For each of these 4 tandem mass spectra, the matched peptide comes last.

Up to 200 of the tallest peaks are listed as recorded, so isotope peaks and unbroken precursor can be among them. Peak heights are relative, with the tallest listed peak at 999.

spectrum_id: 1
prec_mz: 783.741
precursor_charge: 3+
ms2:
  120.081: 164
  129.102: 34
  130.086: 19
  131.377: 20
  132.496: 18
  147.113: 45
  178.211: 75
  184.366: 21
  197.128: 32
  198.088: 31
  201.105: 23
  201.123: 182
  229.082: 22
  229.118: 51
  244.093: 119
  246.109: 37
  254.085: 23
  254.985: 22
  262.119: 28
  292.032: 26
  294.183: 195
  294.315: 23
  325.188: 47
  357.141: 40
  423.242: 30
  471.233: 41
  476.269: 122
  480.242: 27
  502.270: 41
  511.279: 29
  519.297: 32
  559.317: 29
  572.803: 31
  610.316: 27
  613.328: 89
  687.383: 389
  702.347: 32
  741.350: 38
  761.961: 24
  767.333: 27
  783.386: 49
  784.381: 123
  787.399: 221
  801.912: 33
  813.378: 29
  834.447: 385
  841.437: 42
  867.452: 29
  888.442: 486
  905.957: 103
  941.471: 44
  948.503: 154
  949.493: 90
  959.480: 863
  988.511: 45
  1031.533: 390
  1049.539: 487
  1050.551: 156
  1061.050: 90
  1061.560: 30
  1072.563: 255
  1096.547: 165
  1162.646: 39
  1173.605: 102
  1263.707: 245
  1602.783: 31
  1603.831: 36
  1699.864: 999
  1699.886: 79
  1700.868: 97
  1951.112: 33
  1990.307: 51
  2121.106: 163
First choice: DLPPVQPPAFNTLATSSHSLEK
Probability: 0.99
Elemental formula: C105H165N27O34
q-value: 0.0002
Peaks accounted for:
* 120.081 = immonium F
* 129.102 = y1-H2O
* 130.086 = y1-NH3
* 147.113 = y1
* 197.128 = internal PV
* 201.123 = a2
* 229.118 = b2
* 262.119 = internal FN
* 294.183 = internal PPV
* 325.188 = internal PVQ
* 471.233 = y9-H2O^2
* 476.269 = y4
* 480.242 = y9^2
* 613.328 = y5
* 787.399 = y7
* 801.912 = y15^2
* 841.437 = y16-H2O^2
* 888.442 = y8
* 905.957 = y17-NH3^2
* 941.471 = y9-H2O
* 959.480 = y9
* 1061.050 = y20^2
* 1061.560 = y20^2+i
* 1072.563 = y10
* 1173.605 = y11
* 1699.864 = y16
* 1700.868 = y16+i
* 2121.106 = y20

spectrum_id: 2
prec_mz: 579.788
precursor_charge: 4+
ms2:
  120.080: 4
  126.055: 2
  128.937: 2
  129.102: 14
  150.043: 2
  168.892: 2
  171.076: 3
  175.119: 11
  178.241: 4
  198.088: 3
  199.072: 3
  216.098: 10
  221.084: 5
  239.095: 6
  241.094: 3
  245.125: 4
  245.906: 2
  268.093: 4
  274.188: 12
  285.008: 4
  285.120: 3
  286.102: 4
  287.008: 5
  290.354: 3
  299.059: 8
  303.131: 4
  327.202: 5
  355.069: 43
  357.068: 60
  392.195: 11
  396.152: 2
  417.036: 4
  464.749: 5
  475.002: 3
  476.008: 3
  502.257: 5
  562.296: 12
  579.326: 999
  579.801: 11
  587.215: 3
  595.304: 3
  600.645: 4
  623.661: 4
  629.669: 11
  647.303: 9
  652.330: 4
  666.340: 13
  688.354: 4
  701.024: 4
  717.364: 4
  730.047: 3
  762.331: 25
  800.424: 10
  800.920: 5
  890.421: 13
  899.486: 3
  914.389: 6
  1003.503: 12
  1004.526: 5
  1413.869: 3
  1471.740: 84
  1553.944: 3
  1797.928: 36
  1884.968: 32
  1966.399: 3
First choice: ESSQSPTKPANSVLKDDEEVR
Probability: 0.99
Elemental formula: C95H158N28O39
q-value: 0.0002
Taxon: Trichoplusia ni
Peaks accounted for:
* 175.119 = y1
* 198.088 = internal SQ-H2O
* 199.072 = b2-H2O
* 216.098 = internal SQ
* 274.188 = y2
* 285.120 = internal SSQ-H2O
* 286.102 = b3-H2O
* 303.131 = internal SSQ
* 327.202 = internal PTK
* 502.257 = y8^2
* 595.304 = y10^2
* 647.303 = y5
* 652.330 = y11^2
* 762.331 = y6
* 800.424 = y14^2
* 800.920 = y14^2+i
* 890.421 = y7
* 899.486 = y16^2
* 1003.503 = y8
* 1471.740 = y13
* 1797.928 = y16
* 1884.968 = y17

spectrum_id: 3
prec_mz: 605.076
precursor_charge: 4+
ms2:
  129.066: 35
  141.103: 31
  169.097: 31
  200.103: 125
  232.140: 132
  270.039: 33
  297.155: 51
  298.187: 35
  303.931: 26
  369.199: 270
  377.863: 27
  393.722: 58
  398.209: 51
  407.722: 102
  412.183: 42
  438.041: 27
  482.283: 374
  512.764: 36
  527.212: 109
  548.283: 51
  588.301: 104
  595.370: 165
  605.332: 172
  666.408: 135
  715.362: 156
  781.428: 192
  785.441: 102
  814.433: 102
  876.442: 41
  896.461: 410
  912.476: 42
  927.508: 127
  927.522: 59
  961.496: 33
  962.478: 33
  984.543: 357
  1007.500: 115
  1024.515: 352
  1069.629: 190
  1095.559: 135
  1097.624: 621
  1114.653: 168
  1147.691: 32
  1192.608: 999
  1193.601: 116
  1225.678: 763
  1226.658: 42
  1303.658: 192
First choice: GAALQHHVLGLQPAQDDALLHGR
Probability: 0.99
Elemental formula: C105H169N35O31
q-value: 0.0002
Taxon: Trichoplusia ni
Peaks accounted for:
* 129.066 = b2
* 141.103 = internal PA-CO
* 169.097 = internal PA
* 200.103 = b3
* 232.140 = y2
* 297.155 = internal QPA
* 298.187 = y5^2
* 369.199 = y3
* 398.209 = y11^3
* 407.722 = b8^2
* 412.183 = internal PAQD
* 482.283 = y4
* 512.764 = y9^2
* 527.212 = internal PAQDD
* 548.283 = y10^2
* 588.301 = y11-NH3^2
* 595.370 = y5
* 666.408 = y6
* 715.362 = b7
* 781.428 = y7
* 814.433 = b8
* 876.442 = b17^2
* 896.461 = y8
* 927.522 = b9
* 984.543 = b10
* 1007.500 = y9-NH3
* 1024.515 = y9
* 1069.629 = a11
* 1095.559 = y10
* 1097.624 = b11
* 1192.608 = y11
* 1193.601 = y11+i
* 1225.678 = b12
* 1303.658 = y12-NH3

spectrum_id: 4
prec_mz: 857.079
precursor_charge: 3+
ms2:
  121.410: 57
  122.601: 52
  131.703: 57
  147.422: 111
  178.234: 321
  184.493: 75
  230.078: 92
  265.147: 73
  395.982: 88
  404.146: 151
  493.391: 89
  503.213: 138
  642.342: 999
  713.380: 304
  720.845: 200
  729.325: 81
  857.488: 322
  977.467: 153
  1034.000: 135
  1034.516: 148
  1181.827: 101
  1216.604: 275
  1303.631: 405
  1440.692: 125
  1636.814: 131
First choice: SSNDVISTEPVHSSSESLAPPAMAR
Probability: 0.90
Elemental formula: C106H173N31O41S
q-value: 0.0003
Taxon: Trichoplusia ni
Peaks accounted for:
* 230.078 = internal ND
* 404.146 = b4
* 503.213 = b5
* 642.342 = y6
* 713.380 = y7
* 720.845 = b14^2
* 977.467 = y19^2
* 1034.000 = y20^2
* 1216.604 = y12
* 1303.631 = y13
* 1440.692 = y14
* 1636.814 = y16

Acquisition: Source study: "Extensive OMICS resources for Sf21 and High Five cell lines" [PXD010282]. Species listed for the study: Spodoptera frugiperda and Trichoplusia ni. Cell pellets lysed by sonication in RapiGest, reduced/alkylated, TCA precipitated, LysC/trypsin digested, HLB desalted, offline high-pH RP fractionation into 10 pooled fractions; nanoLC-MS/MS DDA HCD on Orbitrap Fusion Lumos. The protease used was trypsin. Note that fragments of known charge are reported as if singly charged.